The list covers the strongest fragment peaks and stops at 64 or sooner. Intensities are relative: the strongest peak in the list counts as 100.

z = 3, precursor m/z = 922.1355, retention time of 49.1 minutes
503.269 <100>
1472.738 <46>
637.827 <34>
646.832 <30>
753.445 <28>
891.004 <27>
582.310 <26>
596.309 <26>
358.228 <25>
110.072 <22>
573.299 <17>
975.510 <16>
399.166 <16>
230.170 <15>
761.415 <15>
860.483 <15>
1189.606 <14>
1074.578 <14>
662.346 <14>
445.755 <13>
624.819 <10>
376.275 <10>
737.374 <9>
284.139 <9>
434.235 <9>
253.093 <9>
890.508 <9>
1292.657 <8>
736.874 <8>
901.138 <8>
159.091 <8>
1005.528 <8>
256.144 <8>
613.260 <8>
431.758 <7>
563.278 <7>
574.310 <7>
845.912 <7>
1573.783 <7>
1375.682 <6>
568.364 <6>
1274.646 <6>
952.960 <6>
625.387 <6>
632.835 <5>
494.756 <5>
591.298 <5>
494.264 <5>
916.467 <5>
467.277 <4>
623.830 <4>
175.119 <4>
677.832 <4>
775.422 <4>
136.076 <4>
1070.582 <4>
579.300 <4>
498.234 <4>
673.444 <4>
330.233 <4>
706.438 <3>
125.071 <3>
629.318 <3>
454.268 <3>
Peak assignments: {"175.119": "y1 +R", "434.235": "y4 +TTG", "563.278": "y5 +E", "662.346": "y6 +V", "761.415": "y7 +V", "860.483": "y8 +V", "975.510": "y9 +D", "1074.578": "y10 +V", "1189.606": "y11 +D", "1375.682": "y12 +W", "1472.738": "y13 +P", "736.874": "y13²⁺", "1573.783": "y14 +T", "358.228": "b1 +(+229.16)-Q", "568.364": "b3 +PL", "625.387": "b4 +G", "753.445": "b5 +Q", "890.508": "b6 +H", "445.755": "b6²⁺", "1005.528": "b7 +D", "503.269": "b7²⁺", "596.309": "b8²⁺ +W", "1292.657": "b9 +T", "646.832": "b9²⁺", "845.912": "b12²⁺ +PWD", "952.960": "b14²⁺ +VD", "494.264": "b7-H2O²⁺", "494.756": "b7-NH3²⁺", "1274.646": "b9-H2O", "637.827": "b9-H2O²⁺", "330.233": "a1", "916.467": "precursor-NH3³⁺", "253.093": "int HD", "256.144": "int PW-CO", "284.139": "int PW", "399.166": "int PWD", "498.234": "int PWDV", "613.260": "int PWDVD", "110.072": "immonium H", "159.091": "immonium W", "230.170": "cleaved tag", "737.374": "y13²⁺+i"}
Proposed sequence: (+229.16)-QPLGQHDWTPWDVDVVVETTGR
Probability: 99%
Mods: a TMT 6/10/11-plex tag on the N-terminus
Molecular formula: C121[13C]4H187N32[15N]O38
Error: +1.0 ppm
Backbone bonds with an ion: 18 of 21
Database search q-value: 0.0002
Protein match: Glyceraldehyde-3-phosphate dehydrogenase (gap, A0A6P1ZHM0)
Residues: 76-97
Organism: Oceanidesulfovibrio marinus
Precursor neutral mass: 2763.385 Da

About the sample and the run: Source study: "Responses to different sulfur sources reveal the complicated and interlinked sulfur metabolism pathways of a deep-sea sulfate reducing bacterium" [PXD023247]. Material from Oceanidesulfovibrio marinus was analysed. Conditions of this sample: run type: fraction series; strain: CS1; material: cells. The proteins underwent trypsin digestion. For these measurements the instrument was Q Exactive Plus and fragmentation was done by HCD.